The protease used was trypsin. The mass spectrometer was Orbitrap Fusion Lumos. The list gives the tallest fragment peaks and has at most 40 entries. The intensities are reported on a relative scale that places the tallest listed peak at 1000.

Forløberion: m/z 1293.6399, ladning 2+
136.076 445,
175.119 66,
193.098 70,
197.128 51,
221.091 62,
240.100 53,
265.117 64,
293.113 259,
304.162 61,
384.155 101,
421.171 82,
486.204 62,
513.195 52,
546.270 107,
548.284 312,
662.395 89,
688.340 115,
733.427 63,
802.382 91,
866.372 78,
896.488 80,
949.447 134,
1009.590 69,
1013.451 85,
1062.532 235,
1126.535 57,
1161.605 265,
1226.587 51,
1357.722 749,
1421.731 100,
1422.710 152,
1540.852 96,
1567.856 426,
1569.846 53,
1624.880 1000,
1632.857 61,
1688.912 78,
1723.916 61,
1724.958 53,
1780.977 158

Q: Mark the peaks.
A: [(136.076, "Y immonium"), (175.119, "y1+"), (193.098, "a2+"), (221.091, "b2+"), (304.162, "y2+"), (384.155, "b3+"), (421.171, "int. YEQ"), (513.195, "b4+"), (548.284, "y4+"), (688.340, "y6-CH4SO+"), (802.382, "y7-CH4SO+"), (866.372, "y7+"), (949.447, "y8-CH4SO+"), (1013.451, "y8+"), (1062.532, "y9-CH4SO+"), (1126.535, "y9+"), (1161.605, "y10-CH4SO+"), (1357.722, "y12-CH4SO+"), (1421.731, "y12+"), (1567.856, "y14-CH4SO+"), (1624.880, "y15-CH4SO+"), (1780.977, "y17-CH4SO+")]

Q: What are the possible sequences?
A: GYYEQTGVGPLPVVLFNGM[Oxidation]PFER
Posterior probability: 99%
Close rivals: none in contention